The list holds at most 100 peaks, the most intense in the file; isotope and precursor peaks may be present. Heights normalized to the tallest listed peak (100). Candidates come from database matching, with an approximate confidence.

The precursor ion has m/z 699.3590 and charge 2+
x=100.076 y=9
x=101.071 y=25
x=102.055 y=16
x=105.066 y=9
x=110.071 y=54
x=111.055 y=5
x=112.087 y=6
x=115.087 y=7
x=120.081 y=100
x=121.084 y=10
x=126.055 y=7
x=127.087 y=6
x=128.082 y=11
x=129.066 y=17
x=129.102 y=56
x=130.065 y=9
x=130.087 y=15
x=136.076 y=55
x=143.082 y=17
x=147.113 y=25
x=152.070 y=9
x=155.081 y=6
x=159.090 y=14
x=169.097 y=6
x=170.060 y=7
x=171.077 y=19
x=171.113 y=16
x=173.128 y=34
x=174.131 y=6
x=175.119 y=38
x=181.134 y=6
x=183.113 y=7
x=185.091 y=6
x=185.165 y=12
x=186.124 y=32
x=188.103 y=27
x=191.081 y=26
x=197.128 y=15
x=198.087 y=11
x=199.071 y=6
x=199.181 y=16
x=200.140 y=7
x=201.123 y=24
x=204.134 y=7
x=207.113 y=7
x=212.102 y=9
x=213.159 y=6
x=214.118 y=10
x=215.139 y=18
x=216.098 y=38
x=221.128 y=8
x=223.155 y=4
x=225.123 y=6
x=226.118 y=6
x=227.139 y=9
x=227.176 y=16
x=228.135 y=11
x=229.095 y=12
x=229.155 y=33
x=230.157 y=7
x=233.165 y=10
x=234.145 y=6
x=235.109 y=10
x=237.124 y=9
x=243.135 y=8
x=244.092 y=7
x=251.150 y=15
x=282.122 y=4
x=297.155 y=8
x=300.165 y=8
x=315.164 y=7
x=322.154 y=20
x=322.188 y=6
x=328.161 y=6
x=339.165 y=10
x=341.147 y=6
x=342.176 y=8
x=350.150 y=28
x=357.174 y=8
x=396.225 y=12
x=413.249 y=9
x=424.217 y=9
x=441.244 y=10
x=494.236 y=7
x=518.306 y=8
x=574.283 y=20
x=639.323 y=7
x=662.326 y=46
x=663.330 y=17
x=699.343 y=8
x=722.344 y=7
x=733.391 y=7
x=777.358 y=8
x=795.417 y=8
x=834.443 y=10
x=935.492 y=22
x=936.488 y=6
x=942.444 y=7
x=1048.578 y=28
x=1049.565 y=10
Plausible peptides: {"YWLTTSQPVFR": "probable, 90%"}
Modified residues: none | Formula: C67H96N16O17 | Theoretical neutral mass: 1396.7139 Da | Cleavages seen: 7 of 10 | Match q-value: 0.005 | Protein's organism: Taeniopygia guttata
Marked peaks: 101.071 (imm. Q), 112.087 (imm. R-NH3), 120.081 (imm. F), 121.084 (imm. F isotope), 136.076 (imm. Y), 159.090 (imm. W), 175.119 (y1), 322.154 (a2), 322.188 (y2), 350.150 (b2), 518.306 (y4), 733.391 (y6), 834.443 (y7), 935.492 (y8), 936.488 (y8 isotope), 1048.578 (y9)

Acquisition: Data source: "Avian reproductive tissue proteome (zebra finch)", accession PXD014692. Organism of origin: Taeniopygia guttata. The sample: run type: fraction series; extract: RIPA buffer protein extract, SDS-PAGE in-gel tryptic digest. Digestion enzyme: trypsin. Instrument used: Q Exactive. Fragmentation used: HCD.